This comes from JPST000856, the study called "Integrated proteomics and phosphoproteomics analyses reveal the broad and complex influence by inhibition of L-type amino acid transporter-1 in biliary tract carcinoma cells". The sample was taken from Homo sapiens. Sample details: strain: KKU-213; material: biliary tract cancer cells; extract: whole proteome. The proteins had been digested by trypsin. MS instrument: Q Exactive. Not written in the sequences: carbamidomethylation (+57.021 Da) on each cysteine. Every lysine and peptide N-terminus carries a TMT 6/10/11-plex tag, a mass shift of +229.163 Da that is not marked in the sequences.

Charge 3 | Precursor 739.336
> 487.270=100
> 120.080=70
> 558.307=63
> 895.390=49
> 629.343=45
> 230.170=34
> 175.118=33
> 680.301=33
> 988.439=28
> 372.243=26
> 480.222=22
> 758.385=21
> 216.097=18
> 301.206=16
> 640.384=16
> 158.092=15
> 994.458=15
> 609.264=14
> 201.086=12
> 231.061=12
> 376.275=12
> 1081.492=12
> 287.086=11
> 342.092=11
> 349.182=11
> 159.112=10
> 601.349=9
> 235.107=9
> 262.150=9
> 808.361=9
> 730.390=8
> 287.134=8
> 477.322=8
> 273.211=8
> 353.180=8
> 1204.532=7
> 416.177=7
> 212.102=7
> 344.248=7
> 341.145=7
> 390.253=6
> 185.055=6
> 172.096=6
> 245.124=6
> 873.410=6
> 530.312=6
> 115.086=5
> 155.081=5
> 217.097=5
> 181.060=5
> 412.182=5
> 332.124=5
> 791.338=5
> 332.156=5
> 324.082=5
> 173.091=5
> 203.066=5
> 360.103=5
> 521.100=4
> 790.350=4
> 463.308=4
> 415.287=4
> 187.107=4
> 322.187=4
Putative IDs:
#1 AAN(+0.98)AAEN(+0.98)DFSVSQAEMSSR [0.99]
Elemental formula: C87[13C]4H143N24[15N]O37S; Calculated monoisotopic mass: 2214.9902 Da; Share of listed intensity explained: 86%; Organism: Homo sapiens; Precursor neutral mass: 2214.986 Da; Residues whose order the peaks leave open: none
Peak identities: 120.080 immonium F | 158.092 y1-NH3 | 159.112 int(SV-CO) | 173.091 int(AE-CO) | 175.118 y1 | 187.107 int(SV) | 201.086 int(AE) | 203.066 int(N(+0.98)D-CO) | 216.097 int(SQ) | 217.097 int(FS-H2O) | 230.170 cleaved tag | 231.061 int(N(+0.98)D) | 235.107 int(FS) | 245.124 y2-NH3 | 262.150 y2 | 273.211 a1 | 287.134 int(SQA) | 301.206 b1 | 332.124 int(AEM) | 332.156 y3-NH3 | 342.092 int(EN(+0.98)D-H2O) | 344.248 a2 | 349.182 y3 | 360.103 int(EN(+0.98)D) | 372.243 b2 | 416.177 int(SQAE) | 480.222 y4 | 487.270 b3 | 530.312 a4 | 558.307 b4 | 601.349 a5 | 609.264 y5 | 629.343 b5 | 680.301 y6 | 730.390 a6 | 758.385 b6 | 790.350 y7-H2O | 791.338 y7-NH3 | 808.361 y7 | 873.410 b7 | 895.390 y8 | 988.439 b8 | 994.458 y9 | 1081.492 y10 | 1204.532 b10-H2O